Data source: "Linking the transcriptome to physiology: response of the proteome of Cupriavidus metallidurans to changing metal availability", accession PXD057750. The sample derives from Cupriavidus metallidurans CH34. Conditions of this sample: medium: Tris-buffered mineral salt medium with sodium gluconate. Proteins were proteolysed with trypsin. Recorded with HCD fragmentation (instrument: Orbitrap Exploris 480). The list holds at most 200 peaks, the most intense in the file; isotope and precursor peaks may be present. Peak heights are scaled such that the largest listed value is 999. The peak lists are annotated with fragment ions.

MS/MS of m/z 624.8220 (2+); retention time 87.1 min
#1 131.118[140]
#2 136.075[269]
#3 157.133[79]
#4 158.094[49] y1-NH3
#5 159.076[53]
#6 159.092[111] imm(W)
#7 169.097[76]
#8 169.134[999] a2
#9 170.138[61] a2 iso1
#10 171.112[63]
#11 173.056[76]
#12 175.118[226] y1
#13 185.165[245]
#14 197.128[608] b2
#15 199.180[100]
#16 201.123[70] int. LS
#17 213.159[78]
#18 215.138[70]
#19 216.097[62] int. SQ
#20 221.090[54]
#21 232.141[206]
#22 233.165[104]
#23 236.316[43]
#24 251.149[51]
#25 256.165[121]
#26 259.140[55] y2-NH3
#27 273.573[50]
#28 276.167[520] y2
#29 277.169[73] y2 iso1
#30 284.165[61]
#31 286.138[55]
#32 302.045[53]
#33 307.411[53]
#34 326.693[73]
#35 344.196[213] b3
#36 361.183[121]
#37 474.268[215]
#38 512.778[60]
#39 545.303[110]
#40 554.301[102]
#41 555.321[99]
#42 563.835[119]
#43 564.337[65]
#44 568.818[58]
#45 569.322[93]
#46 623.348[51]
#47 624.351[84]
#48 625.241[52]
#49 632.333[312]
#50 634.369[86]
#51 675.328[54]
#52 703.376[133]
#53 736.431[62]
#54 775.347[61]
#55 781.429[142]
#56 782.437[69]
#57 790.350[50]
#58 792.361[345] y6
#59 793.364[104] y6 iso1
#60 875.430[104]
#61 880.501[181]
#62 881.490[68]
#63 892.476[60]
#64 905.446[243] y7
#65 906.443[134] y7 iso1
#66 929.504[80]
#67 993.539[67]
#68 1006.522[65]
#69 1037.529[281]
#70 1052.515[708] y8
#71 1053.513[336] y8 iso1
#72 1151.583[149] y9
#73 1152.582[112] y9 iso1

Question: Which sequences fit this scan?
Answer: PVFLSQWDTR
Est. probability: 99%

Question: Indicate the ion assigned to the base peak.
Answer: The identity of the m/z 169.134 peak is a2: the first 2 residues (PV), charge 1+, minus CO.

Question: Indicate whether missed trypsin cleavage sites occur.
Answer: Count: 0.

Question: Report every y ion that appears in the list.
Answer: y1, y2, y6, y7, y8 and y9.